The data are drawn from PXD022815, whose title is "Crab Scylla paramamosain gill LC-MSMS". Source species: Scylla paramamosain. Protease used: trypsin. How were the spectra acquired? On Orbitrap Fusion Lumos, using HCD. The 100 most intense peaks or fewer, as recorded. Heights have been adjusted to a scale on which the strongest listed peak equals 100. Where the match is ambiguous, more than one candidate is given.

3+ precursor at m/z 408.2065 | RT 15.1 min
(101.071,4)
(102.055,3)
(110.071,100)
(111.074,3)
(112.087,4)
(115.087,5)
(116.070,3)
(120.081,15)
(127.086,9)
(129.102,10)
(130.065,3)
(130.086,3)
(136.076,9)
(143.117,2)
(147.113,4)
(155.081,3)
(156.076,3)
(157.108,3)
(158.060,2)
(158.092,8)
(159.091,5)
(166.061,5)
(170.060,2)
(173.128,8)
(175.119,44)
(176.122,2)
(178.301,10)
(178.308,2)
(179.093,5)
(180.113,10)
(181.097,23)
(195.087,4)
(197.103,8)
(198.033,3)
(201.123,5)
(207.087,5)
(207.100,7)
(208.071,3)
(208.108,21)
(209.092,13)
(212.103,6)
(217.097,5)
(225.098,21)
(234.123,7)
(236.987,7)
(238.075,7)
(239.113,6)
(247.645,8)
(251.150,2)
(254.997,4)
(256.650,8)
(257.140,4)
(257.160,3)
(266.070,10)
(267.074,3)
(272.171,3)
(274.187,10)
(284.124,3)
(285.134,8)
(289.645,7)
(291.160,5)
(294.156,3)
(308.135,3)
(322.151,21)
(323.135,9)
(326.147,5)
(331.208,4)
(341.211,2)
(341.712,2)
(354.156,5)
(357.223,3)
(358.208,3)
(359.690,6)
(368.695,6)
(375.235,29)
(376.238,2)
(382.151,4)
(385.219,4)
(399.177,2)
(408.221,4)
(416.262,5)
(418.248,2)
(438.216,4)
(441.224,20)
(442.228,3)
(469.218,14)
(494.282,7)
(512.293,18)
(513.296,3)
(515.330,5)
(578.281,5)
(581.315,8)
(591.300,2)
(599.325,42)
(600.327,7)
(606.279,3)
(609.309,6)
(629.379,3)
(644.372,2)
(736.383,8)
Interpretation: QPNFHSHTVR 0.99
Calculated monoisotopic mass: 1221.6003 Da
Explained intensity: 65%
Backbone bonds with an ion: 6 of 9
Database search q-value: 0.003
Cleavage: one end was not made by the enzyme
Residues whose order the peaks leave open: Q1-F4
Annotated peaks:
H immonium: 110.071
y1: 175.119
y5: 599.325
y3: 375.235
b3-H2O: 322.151
b2-H2O: 208.108
HS internal: 225.098
y4: 512.293
F immonium: 120.081
b4-H2O: 469.218
b2-NH3: 209.092
y2: 274.187
b3-NH3: 323.135
y4²⁺: 256.650
y6: 736.383
y5-H2O: 581.315
FH internal: 285.134
TV-CO internal: 173.128
y1-NH3: 158.092
HS-CO internal: 197.103
y4-H2O²⁺: 247.645
y4-H2O: 494.282
y5 13C: 600.327
y6-H2O²⁺: 359.690
HT internal: 239.113
PN internal: 212.103
y6²⁺: 368.695
y5-H2O²⁺: 291.160
SHT internal: 326.147
TV internal: 201.123
HS-H2O internal: 207.087
R-NH3 immonium: 112.087
FH-CO internal: 257.140
a1: 101.071
y2-NH3: 257.160
SHT-H2O internal: 308.135
b5-H2O: 606.279
H immonium 13C: 111.074
y3-H2O: 357.223
y3-NH3: 358.208
y4 13C: 513.296
y1-H2O: 157.108
y3 13C: 376.238
y1 13C: 176.122
NFH internal: 399.177